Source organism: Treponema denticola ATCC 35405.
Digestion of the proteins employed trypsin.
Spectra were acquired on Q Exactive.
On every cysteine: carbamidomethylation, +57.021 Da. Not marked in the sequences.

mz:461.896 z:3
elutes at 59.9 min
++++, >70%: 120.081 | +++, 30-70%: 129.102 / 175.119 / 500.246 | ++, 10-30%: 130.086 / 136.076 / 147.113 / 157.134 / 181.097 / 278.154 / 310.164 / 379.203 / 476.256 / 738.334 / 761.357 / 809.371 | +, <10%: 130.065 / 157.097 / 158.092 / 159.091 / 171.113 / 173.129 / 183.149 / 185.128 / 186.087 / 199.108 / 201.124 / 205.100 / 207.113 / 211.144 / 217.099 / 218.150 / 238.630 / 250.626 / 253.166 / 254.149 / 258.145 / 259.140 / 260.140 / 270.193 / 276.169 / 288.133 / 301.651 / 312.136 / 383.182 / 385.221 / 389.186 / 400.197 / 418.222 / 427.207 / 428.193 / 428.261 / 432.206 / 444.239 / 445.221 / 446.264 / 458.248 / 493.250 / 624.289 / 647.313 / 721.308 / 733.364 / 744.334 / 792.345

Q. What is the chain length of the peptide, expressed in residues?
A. Number of residues: 11.

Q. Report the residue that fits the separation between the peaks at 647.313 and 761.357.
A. The residue matching the gap of 114.044 is asparagine (N), residue mass 114.043.

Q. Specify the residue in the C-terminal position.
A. K = lysine.

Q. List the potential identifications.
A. LRDDFNFPTMK
Confidence in the match: 99%
Alternative assignments: none found

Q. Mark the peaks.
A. immonium F at 120.081 | b4 at 500.246 | y1-18 at 129.102 | y1 at 147.113 | b6 at 761.357 | y1-17 at 130.086 | y4 at 476.256 | y2 at 278.154 | y3 at 379.203 | y3-18^2+ at 181.097 | b5 at 647.313 | b2-17 at 253.166 | PT internal at 199.108 | PT-28 internal at 171.113 | a6 at 733.364 | y4^2+ at 238.630 | b3 at 385.221 | y4-18 at 458.248 | b2 at 270.193 | b4^2+ at 250.626 | b6-17 at 744.334

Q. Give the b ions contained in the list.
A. b2, b3, b4, b5 and b6.

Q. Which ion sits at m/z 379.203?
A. m/z 379.203 is identified as y3, representing the last 3 residues (TMK), charge 1+.